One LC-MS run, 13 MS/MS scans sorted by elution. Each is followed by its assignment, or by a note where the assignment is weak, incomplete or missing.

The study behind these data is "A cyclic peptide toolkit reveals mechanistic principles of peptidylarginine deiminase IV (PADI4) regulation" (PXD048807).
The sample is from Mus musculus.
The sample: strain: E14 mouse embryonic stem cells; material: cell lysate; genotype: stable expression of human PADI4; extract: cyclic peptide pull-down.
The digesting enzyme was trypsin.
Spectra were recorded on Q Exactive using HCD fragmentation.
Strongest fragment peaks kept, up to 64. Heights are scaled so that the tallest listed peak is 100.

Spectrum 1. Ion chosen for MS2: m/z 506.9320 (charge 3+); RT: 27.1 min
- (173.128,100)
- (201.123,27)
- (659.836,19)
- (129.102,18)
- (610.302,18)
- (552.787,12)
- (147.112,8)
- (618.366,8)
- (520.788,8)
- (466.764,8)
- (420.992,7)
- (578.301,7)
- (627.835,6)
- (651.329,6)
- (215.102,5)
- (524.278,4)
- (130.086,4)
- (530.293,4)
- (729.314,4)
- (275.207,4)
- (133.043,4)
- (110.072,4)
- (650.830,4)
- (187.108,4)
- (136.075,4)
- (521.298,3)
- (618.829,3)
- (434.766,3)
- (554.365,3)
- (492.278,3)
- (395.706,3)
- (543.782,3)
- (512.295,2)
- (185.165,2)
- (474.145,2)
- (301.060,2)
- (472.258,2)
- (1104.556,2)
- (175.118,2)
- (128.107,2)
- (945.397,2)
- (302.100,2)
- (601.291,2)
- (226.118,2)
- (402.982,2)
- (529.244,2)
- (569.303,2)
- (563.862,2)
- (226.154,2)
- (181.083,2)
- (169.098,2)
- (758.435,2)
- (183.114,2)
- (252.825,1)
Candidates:
1) SLVDGN[+0.9840]GEKPVM[+15.9949]KK | 98%
What each peak is: 129.102 -> y1-H2O; 130.086 -> y1-NH3; 147.112 -> y1; 173.128 -> a2; 183.114 -> b2-H2O; 187.108 -> internal VD-CO; 201.123 -> b2; 215.102 -> internal VD; 226.154 -> internal KP; 275.207 -> y2; 434.766 -> y8-CH4SO 2+; 466.764 -> y8 2+; 472.258 -> internal KPVM[+15.9949]; 492.278 -> y9-CH4SO 2+; 520.788 -> y10-CH4SO 2+; 524.278 -> y9 2+; 543.782 -> y10-H2O 2+; 552.787 -> y10 2+; 554.365 -> y5-CH4SO; 578.301 -> y11-CH4SO 2+; 601.291 -> y11-H2O 2+; 610.302 -> y11 2+; 618.366 -> y5; 627.835 -> y12-CH4SO 2+; 650.830 -> y12-H2O 2+; 651.329 -> y12-NH3 2+; 659.836 -> y12 2+

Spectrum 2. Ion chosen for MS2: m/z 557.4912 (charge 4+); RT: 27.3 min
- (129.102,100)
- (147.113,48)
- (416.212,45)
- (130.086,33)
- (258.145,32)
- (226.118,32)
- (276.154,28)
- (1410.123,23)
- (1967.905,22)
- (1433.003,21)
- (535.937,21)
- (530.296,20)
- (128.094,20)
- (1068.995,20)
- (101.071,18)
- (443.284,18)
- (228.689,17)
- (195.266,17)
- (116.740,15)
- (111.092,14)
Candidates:
1) KKEGSNDEMSDNEEDLEEK with an M+1 precursor | 60%
What each peak is: 129.102 -> b2 2+; 130.086 -> y1-NH3; 147.113 -> y1; 258.145 -> y2-H2O; 276.154 -> y2; 530.296 -> b5

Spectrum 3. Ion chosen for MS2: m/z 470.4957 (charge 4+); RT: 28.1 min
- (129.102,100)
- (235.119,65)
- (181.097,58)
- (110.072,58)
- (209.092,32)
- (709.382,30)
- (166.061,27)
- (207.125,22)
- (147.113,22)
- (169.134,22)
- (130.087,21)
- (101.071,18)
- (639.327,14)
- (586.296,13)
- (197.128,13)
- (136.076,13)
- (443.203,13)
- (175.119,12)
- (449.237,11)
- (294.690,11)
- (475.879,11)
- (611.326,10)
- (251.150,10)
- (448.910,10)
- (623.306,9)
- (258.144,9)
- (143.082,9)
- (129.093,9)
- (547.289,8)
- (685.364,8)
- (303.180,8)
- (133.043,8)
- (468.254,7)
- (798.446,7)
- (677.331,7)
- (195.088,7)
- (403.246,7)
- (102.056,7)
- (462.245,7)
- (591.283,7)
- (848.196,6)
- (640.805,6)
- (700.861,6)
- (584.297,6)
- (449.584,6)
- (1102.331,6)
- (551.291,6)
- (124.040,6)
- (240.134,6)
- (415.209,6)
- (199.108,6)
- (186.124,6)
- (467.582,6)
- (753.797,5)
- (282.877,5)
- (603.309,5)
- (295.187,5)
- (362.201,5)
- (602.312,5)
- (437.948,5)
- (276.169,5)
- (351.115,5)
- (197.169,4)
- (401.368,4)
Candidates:
1) EPPHPVQTGHLVHSSQK with an M+1 precursor | 99%
What each peak is: 101.071 -> Imm-Q; 102.056 -> a1; 110.072 -> Imm-H; 129.102 -> y1-H2O; 130.087 -> y1-NH3; 147.113 -> y1; 199.108 -> a2; 209.092 -> b2-H2O; 258.144 -> y2-NH3; 362.201 -> y3; 443.203 -> b4-H2O; 449.237 -> y4; 462.245 -> internal HPVQ; 468.254 -> y8 2+; 547.289 -> y10 2+; 551.291 -> y15 3+; 586.296 -> y5; 602.312 -> y11-H2O 2+; 611.326 -> y11 2+; 639.327 -> b6-H2O; 685.364 -> y6; 700.861 -> y13-NH3 2+; 709.382 -> y13 2+; 798.446 -> y7

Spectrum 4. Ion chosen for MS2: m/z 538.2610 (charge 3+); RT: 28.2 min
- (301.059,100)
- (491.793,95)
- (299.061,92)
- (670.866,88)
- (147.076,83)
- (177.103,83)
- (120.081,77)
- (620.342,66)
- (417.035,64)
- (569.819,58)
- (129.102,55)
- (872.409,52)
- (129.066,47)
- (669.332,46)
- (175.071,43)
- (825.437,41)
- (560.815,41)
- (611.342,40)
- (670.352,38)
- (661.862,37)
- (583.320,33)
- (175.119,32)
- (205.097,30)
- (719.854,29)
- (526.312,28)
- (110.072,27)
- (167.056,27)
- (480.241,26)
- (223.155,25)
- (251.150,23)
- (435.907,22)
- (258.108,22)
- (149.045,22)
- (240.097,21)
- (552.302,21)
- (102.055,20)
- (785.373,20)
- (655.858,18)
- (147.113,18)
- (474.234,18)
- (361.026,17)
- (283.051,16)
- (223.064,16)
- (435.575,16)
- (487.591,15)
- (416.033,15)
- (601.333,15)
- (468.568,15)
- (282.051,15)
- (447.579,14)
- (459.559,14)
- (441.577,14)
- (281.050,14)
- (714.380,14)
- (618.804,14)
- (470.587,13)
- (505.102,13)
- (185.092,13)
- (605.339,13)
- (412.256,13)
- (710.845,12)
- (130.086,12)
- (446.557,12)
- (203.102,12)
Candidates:
1) SSTTSS[+79.9663]PKRPSLER | 95%
What each peak is: 102.055 -> Imm-E; 147.076 -> a2; 175.071 -> b2; 175.119 -> y1; 258.108 -> b3-H2O; 446.557 -> y11 3+; 480.241 -> y12 3+; 491.793 -> y8 2+; 526.312 -> y9-H3PO4 2+; 569.819 -> y10-H3PO4 2+; 583.320 -> y5-H2O; 601.333 -> y5; 618.804 -> y10 2+; 620.342 -> y11-H3PO4 2+; 669.332 -> y11 2+; 670.866 -> y12-H3PO4 2+; 710.845 -> y12-H2O 2+; 714.380 -> y13-H3PO4 2+; 719.854 -> y12 2+

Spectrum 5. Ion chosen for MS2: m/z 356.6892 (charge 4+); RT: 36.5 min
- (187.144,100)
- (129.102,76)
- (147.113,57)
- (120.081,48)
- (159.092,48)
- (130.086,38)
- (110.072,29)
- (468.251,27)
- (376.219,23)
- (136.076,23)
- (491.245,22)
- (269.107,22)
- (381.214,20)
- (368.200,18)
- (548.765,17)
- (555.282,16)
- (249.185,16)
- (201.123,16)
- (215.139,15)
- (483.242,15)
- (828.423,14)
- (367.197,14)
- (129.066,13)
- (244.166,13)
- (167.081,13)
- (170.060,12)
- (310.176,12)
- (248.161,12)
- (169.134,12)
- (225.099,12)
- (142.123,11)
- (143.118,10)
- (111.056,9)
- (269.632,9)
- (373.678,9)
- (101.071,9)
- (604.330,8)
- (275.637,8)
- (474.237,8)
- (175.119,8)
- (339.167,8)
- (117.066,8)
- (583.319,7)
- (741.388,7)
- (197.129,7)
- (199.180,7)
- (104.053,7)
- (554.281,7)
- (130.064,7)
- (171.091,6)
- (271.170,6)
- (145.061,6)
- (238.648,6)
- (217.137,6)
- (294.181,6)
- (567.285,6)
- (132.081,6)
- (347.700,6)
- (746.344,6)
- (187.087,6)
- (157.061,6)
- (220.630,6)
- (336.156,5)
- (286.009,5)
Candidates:
1) LTIMHSHIN[+0.9840]GATK | 99%
What each peak is: 104.053 -> Imm-M; 110.072 -> Imm-H; 129.102 -> y1-H2O; 130.086 -> y1-NH3; 147.113 -> y1; 187.144 -> a2; 197.129 -> b2-H2O; 215.139 -> b2; 248.161 -> y2; 376.219 -> y4; 474.237 -> y9-H2O 2+; 483.242 -> y9 2+; 491.245 -> y5; 548.765 -> y10 2+; 604.330 -> y6; 741.388 -> y7; 828.423 -> y8

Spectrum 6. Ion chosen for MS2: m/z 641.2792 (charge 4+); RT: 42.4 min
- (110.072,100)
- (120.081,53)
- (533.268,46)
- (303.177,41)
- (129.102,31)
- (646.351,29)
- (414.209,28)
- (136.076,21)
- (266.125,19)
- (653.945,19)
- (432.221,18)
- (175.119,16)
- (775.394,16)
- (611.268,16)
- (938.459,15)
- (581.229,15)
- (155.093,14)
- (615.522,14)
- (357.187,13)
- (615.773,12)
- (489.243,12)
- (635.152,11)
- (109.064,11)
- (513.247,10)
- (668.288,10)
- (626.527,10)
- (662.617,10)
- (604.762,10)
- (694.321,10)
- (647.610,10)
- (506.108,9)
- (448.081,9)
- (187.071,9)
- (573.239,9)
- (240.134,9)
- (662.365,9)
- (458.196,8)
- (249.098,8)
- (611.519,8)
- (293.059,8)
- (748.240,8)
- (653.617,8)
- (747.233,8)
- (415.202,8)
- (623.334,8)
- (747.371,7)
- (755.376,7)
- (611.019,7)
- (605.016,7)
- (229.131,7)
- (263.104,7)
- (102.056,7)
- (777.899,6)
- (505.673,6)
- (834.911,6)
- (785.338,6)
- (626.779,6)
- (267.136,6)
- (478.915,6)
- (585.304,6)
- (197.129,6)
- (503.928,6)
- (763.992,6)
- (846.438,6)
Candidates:
1) HQEGEIFDTEKEKYEITEQR with an iron(III) ion in place of three protons (+52.911 Da); the site is not settled | 90%
What each peak is: 102.056 -> Imm-E; 110.072 -> Imm-H; 120.081 -> Imm-F; 136.076 -> Imm-Y; 175.119 -> y1; 187.071 -> internal GE; 249.098 -> b2-NH3; 263.104 -> internal FD; 266.125 -> b2; 267.136 -> y4 2+; 303.177 -> y2; 414.209 -> y3-H2O; 432.221 -> y3; 448.081 -> b3; 533.268 -> y4; 646.351 -> y5; 747.233 -> b6; 775.394 -> y6; 834.911 -> y13 2+; 938.459 -> y7

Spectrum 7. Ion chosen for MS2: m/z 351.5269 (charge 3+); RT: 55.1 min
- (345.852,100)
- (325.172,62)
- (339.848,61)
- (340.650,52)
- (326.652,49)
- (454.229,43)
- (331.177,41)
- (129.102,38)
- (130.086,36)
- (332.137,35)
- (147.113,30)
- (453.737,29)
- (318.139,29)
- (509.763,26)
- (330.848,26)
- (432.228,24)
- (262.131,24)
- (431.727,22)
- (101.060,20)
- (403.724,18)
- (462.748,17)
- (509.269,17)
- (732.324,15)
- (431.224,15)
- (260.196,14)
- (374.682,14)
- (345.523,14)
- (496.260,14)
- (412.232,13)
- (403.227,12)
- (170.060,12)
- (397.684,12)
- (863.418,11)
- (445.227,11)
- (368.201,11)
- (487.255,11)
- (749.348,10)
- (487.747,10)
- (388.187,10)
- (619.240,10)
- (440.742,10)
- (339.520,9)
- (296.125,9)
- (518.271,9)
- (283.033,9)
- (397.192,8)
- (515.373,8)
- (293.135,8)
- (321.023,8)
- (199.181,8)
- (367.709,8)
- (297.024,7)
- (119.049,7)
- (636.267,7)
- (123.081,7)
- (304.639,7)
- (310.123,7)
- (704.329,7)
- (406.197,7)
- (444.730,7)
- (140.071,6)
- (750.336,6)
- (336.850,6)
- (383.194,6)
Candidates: unidentified

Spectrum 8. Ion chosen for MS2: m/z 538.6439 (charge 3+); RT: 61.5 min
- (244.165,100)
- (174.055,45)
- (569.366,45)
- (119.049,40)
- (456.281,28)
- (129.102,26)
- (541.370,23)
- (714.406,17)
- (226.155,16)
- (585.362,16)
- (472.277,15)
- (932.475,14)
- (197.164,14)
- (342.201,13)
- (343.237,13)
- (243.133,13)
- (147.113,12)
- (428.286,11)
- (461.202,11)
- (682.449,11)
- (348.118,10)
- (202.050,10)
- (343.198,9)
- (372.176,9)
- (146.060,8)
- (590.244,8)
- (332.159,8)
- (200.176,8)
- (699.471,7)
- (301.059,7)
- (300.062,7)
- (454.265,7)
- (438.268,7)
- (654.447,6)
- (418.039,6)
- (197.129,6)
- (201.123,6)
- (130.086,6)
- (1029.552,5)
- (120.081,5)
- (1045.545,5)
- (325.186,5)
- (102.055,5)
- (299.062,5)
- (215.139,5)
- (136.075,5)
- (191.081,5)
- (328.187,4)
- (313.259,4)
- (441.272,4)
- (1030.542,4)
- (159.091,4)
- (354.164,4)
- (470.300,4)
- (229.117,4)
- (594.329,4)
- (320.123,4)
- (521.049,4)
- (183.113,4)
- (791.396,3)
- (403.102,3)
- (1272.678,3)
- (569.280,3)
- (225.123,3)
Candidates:
1) KVDLIIW[+31.9898]EIEVPK | 90%
What each peak is: 102.055 -> Imm-E; 129.102 -> y1-H2O; 130.086 -> y1-NH3; 147.113 -> y1; 159.091 -> Imm-W; 197.129 -> internal VP; 200.176 -> a2; 201.123 -> internal DL-CO; 215.139 -> internal EI-CO; 225.123 -> internal EI-H2O; 226.155 -> y2-H2O; 229.117 -> internal DL; 243.133 -> internal EI; 244.165 -> y2; 320.123 -> internal W[+31.9898]E-CO; 325.186 -> b3-H2O; 328.187 -> internal VDL; 332.159 -> internal IW[+31.9898]; 342.201 -> internal DLI; 343.198 -> b3; 343.237 -> y3; 348.118 -> internal W[+31.9898]E; 354.164 -> internal EIE-H2O; 372.176 -> internal EIE; 428.286 -> a4; 438.268 -> b4-H2O; 441.272 -> internal VDLI; 454.265 -> y4-H2O; 456.281 -> b4; 461.202 -> internal IW[+31.9898]E; 472.277 -> y4; 541.370 -> a5; 569.366 -> b5; 585.362 -> y5; 590.244 -> internal W[+31.9898]EIE; 682.449 -> b6; 714.406 -> y6; 932.475 -> y7; 1029.552 -> b8; 1045.545 -> y8

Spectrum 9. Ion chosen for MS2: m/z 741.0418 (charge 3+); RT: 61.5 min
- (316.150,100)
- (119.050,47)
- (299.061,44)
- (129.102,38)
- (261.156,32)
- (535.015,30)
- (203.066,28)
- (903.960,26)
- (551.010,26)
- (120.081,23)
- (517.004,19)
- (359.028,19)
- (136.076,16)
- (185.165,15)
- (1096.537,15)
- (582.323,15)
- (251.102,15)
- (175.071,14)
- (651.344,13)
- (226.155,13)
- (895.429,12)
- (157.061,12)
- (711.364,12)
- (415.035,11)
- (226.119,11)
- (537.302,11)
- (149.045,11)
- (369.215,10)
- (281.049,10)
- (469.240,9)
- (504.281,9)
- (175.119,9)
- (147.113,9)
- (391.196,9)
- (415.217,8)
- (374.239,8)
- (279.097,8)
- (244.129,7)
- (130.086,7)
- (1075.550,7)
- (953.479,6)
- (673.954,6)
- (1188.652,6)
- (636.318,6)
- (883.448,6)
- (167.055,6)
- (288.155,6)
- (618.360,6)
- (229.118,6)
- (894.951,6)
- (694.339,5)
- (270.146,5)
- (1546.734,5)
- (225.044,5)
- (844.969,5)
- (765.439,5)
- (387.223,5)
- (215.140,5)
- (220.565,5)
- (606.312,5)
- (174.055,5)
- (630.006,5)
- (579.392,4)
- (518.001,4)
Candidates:
1) SDLVPKENLENW[+31.9898]LNYLNK | 85%
What each peak is: 129.102 -> y1-H2O; 130.086 -> y1-NH3; 136.076 -> Imm-Y; 147.113 -> y1; 175.071 -> a2; 203.066 -> b2; 244.129 -> y2-NH3; 261.156 -> y2; 288.155 -> a3; 316.150 -> b3; 374.239 -> y3; 387.223 -> a4; 391.196 -> internal LNY; 415.217 -> b4; 469.240 -> internal PKEN; 504.281 -> internal LNYL; 537.302 -> y4; 582.323 -> internal PKENL; 651.344 -> y5; 711.364 -> internal PKENLE; 883.448 -> b8; 894.951 -> y14-H2O 2+; 895.429 -> y14-NH3 2+; 903.960 -> y14 2+; 953.479 -> y15 2+; 1096.537 -> y8

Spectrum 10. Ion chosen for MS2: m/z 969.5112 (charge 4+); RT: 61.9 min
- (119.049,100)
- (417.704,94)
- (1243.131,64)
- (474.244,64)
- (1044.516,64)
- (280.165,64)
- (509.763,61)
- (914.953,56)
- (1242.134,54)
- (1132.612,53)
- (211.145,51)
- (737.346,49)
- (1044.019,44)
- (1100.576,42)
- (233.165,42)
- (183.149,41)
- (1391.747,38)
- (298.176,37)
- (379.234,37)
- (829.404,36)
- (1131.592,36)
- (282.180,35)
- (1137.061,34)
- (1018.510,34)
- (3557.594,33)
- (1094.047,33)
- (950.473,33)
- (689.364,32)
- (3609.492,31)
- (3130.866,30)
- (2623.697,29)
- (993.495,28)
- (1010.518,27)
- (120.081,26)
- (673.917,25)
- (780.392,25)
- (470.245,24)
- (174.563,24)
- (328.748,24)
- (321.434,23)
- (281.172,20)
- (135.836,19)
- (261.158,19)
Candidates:
1) IFPPESSAPAPLALPLSVTSAPTAVN[+0.9840]SSAPADKPLSNMK | 80%
What each peak is: 120.081 -> Imm-F; 233.165 -> a2; 261.158 -> b2; 280.165 -> internal PLS-H2O; 282.180 -> internal APL; 298.176 -> internal PLS; 379.234 -> internal PAPL; 689.364 -> y6; 780.392 -> y15 2+; 829.404 -> b8; 914.953 -> y18 2+; 950.473 -> y19 2+; 1044.516 -> y21 2+; 1094.047 -> y22 2+; 1100.576 -> y10; 1391.747 -> b14

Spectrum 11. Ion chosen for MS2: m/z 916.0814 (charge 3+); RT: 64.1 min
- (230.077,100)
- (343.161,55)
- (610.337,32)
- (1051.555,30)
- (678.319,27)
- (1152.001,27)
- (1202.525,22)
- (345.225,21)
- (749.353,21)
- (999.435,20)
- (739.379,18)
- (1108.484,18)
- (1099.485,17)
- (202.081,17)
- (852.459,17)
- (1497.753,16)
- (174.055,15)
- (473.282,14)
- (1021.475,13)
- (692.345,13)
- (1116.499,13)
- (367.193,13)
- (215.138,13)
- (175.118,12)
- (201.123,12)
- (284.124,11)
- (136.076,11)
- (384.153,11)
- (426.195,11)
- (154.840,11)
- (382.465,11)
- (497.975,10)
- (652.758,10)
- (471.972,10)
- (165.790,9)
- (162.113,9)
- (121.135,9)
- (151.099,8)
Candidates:
1) NDITAW[+31.9898]QEC[+57.0215]VNNSMAQLEHQAVR | 80%
2) NDITAWQEC[+57.0215]VNNSM[+31.9898]AQLEHQAVR | 5%
The peaks do not settle the modification site.
What each peak is, taking the likeliest candidate: 175.118 -> y1; 202.081 -> a2; 215.138 -> internal IT; 230.077 -> b2; 343.161 -> b3; 345.225 -> y3; 426.195 -> b4-H2O; 473.282 -> y4; 610.337 -> y5; 692.345 -> y12 2+; 739.379 -> y6; 749.353 -> y13 2+; 852.459 -> y7; 1051.555 -> y9; 1116.499 -> y18 2+; 1152.001 -> y19 2+; 1202.525 -> y20 2+

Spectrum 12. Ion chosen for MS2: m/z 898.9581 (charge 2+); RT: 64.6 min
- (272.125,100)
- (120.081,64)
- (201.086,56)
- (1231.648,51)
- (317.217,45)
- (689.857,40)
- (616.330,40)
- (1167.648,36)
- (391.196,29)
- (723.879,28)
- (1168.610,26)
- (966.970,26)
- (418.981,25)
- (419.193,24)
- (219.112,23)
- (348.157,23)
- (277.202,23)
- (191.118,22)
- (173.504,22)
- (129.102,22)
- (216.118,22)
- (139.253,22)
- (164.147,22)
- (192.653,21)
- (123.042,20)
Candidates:
1) AQ[+0.9840]AFFPNM[+15.9949]VNMLVLGK | 45%
2) AQ[+0.9840]AFFPNMVNM[+15.9949]LVLGK | 40%
The peaks do not settle the modification site.
What each peak is, taking the likeliest candidate: 120.081 -> Imm-F; 129.102 -> y1-H2O; 191.118 -> internal AF-CO; 201.086 -> b2; 219.112 -> internal AF; 272.125 -> b3; 317.217 -> y3; 348.157 -> internal Q[+0.9840]AF; 391.196 -> a4; 419.193 -> b4; 616.330 -> y11 2+; 689.857 -> y12 2+; 1167.648 -> y11-CH4SO; 1231.648 -> y11

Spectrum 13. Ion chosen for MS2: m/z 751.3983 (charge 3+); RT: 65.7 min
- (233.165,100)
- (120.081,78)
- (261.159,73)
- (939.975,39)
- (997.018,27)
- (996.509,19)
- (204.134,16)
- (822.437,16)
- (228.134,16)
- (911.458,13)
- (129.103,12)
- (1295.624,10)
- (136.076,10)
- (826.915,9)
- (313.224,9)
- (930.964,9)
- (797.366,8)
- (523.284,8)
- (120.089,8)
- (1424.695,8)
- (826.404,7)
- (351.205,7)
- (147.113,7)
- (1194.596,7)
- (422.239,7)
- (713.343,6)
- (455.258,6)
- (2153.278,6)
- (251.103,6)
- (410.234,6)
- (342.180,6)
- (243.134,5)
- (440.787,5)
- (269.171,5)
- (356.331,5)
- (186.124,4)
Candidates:
1) LFIGGLN[+0.9840]TETNEKALEAVFGK | 40%
2) LFIGGLNTETN[+0.9840]EKALEAVFGK | 40%
The peaks do not settle the modification site.
What each peak is, taking the likeliest candidate: 120.081 -> Imm-F; 129.103 -> y1-H2O; 147.113 -> y1; 186.124 -> y2-H2O; 204.134 -> y2; 228.134 -> internal IGG; 233.165 -> a2; 243.134 -> internal LE; 261.159 -> b2; 313.224 -> internal KAL; 351.205 -> y3; 826.404 -> y15 2+; 911.458 -> y17 2+; 930.964 -> y18-H2O 2+; 939.975 -> y18 2+; 996.509 -> y19 2+; 997.018 -> y19 2+ isotope